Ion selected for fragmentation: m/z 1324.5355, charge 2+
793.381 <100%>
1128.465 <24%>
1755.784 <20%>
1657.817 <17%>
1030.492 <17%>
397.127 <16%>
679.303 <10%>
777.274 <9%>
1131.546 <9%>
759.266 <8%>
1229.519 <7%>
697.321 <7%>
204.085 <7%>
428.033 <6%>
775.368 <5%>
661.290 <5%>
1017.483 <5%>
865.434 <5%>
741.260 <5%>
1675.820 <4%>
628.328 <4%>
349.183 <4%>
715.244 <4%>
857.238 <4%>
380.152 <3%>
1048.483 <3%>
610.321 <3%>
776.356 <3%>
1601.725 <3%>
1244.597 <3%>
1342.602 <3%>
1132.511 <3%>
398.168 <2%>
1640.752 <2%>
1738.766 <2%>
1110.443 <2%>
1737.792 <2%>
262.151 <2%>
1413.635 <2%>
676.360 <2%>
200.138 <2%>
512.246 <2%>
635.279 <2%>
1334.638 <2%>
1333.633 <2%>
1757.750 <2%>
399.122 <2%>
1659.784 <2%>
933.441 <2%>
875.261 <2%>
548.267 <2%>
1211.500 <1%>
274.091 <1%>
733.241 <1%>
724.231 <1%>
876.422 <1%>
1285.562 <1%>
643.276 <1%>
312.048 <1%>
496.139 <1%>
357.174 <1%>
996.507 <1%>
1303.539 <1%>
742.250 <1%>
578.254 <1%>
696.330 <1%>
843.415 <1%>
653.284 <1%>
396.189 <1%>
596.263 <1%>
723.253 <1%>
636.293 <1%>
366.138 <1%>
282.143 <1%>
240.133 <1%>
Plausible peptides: {"S[Phospho]GTST[Phospho]PTTPGSTAITPGT[Phospho]PPSYSSR": "30%", "SGT[Phospho]ST[Phospho]PTTPGSTAITPGT[Phospho]PPSYSSR": "25%", "S[Phospho]GTS[Phospho]TPTTPGSTAITPGT[Phospho]PPSYSSR": "15%", "SGT[Phospho]S[Phospho]TPTTPGSTAITPGT[Phospho]PPSYSSR": "10%", "none of these": "20%"}
Annotation for the leading candidate:
| m/z | ion |
|---|---|
| 262.151 | y2 |
| 349.183 | y3 |
| 512.246 | y4 |
| 696.330 | y6 |
| 793.381 | y7 |
| 1128.465 | y10 |
| 1229.519 | y11 |
| 1342.602 | y12 |
| 1413.635 | y13 |
| 1601.725 | y15 |
| 1755.784 | y17 |
| 679.303 | y6-NH3 |
| 775.368 | y7-H2O |
| 776.356 | y7-NH3 |
| 876.422 | y8-H3PO4 |
| 933.441 | y9-H3PO4 |
| 1030.492 | y10-H3PO4 |
| 1131.546 | y11-H3PO4 |
| 1211.500 | y11-H2O |
| 1657.817 | y17-H3PO4 |
| 1737.792 | y17-H2O |
| 1738.766 | y17-NH3 |
| 496.139 | b5-H3PO4 |
| 875.261 | b8-H2O |
| 282.143 | int(PPS) |
| 357.174 | int(TTPG) |

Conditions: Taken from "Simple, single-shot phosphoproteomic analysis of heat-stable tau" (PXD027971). The study covers Macaca mulatta and Rattus norvegicus. Experimental condition: material: dorsolateral prefrontal cortex; time: 25.3 years of age; age group: aged; extract: heat-stable fraction, TiO2 phosphopeptide enrichment. Digestion of the proteins employed trypsin. Measurements were performed with Q Exactive as the instrument.